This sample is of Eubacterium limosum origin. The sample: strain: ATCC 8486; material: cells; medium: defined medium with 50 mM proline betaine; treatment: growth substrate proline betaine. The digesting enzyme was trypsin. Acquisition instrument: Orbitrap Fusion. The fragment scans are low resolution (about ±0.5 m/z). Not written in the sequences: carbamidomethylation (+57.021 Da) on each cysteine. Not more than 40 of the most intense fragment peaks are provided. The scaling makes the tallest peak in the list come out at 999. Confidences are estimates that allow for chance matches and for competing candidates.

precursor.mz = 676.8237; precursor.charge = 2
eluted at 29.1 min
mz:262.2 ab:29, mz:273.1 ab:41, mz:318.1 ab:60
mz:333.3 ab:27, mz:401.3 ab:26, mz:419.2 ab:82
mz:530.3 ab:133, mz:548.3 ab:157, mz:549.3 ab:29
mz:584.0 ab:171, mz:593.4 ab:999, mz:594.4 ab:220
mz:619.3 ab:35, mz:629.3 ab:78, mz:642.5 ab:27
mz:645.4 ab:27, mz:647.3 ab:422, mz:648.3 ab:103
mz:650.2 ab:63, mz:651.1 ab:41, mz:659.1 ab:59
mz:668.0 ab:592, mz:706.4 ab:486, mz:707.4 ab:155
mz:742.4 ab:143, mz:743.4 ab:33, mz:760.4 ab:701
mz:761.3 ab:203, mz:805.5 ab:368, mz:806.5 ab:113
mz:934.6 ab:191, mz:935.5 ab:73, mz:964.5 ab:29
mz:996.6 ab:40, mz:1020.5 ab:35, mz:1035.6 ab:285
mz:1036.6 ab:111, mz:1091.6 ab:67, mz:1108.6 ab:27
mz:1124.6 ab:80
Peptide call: DAMTEVIPYADK
Reliability: 0.99
Other contenders: none
Calculated monoisotopic mass: 1351.6330 Da | Error: -0.1 ppm | Residues whose order the peaks leave open: D1-A2, P8-Y9, D11-K12
Peak identities: y5 593.4, b7 760.4, prec-H2O^2 668.0, y6 706.4, b6 647.3, y7 805.5, y9 1035.6, y5 13C 594.4, b7 13C 761.3, y8 934.6, y10^2 584.0, b5 548.3, y6 13C 707.4, b7-H2O 742.4, b5-H2O 530.3, y7 13C 806.5, y9 13C 1036.6, b6 13C 648.3, b4 419.2, b6-H2O 629.3, y8 13C 935.5, b10 1091.6, b3 318.1, b9 1020.5, b7-H2O 13C 743.4, b5 13C 549.3, y2 262.2, y3 333.3, b4-H2O 401.3